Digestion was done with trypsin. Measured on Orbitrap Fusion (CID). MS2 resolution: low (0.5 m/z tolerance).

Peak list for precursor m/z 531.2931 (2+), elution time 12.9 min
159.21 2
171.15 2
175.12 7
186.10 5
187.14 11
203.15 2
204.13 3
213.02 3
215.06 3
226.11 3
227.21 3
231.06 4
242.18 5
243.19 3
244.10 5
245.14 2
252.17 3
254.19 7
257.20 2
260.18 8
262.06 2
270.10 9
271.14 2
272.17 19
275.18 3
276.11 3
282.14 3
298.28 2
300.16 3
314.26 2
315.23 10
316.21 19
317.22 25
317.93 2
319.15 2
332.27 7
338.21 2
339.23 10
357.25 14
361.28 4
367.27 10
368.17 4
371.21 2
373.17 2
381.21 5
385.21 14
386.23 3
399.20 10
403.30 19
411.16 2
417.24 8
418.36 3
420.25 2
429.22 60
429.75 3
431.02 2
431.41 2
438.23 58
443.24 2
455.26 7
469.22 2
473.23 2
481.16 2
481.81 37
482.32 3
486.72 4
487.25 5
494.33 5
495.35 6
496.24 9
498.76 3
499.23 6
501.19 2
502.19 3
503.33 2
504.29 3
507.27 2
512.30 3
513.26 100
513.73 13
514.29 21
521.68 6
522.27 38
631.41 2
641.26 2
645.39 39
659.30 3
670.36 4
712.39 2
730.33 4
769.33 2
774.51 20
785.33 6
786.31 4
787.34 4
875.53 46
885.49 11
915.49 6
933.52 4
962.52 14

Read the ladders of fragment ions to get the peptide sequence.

With m/z 531.2931 and charge 2+, the precursor has a neutral mass of 1060.572 Da.

y series, read from the C-terminus, starting from water plus a proton (19.018):
y2 275.18: +256.16 = maybe K/Q + K/Q
y3 332.27: +57.09 = G
y4 403.30: +71.03 = A
y6 645.39: +242.09 = a gap (could be E + L/I, or K/Q + N, in either order)
y7 774.51: +129.12 = E
y8 875.53: +101.02 = T
y9 962.52: +86.99 = S
Difference between MH+ and the last y ion: 99.06 = V

From a start of one proton (1.007), the b ions read from the N-terminal end:
b? 187.14: +186.13 = a gap (could be W, or A + D, or E + G, or S + V, in either order)
b? 417.24: +230.10 = a gap (could be D + D, or E + T, or M + V, in either order)
b? 659.30: +242.06 = a gap (could be E + L/I, or K/Q + N, in either order)
b? 730.33: +71.03 = A
b? 915.49: +185.16 = a gap (could be A + N, or G + K/Q, in either order)
(MH+ - H2O) less the final b ion: 128.08 = K/Q

The complement of y 275.18 lies 128.08 from b 915.49: K/Q

Putting the steps together: VSTE(242.06 Da)AG(K/Q)(K/Q). This is not a full sequence.

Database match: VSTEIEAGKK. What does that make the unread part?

- IE: calculated 242.127, observed 242.06
Calculated mass 1060.576 Da; observed 1060.572 Da.

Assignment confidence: high, 99%
Interpreted peaks: 159.21 -> a_2 | 187.14 -> b_2 | 257.20 -> y_2-H2O | 260.18 -> a_3 | 270.10 -> b_3-H2O | 275.18 -> y_2 | 314.26 -> y_3-H2O | 315.23 -> y_3-NH3 | 332.27 -> y_3 | 385.21 -> y_4-H2O | 399.20 -> b_4-H2O | 403.30 -> y_4 | 417.24 -> b_4 | 418.36 -> b_4 isotope | 438.23 -> y_8++ | 481.81 -> y_9++ | 512.30 -> b_5-H2O | 522.27 -> precursor-H2O++ | 641.26 -> b_6-H2O | 645.39 -> y_6 | 659.30 -> b_6 | 712.39 -> b_7-H2O | 730.33 -> b_7 | 769.33 -> b_8-H2O | 774.51 -> y_7 | 875.53 -> y_8 | 915.49 -> b_9 | 962.52 -> y_9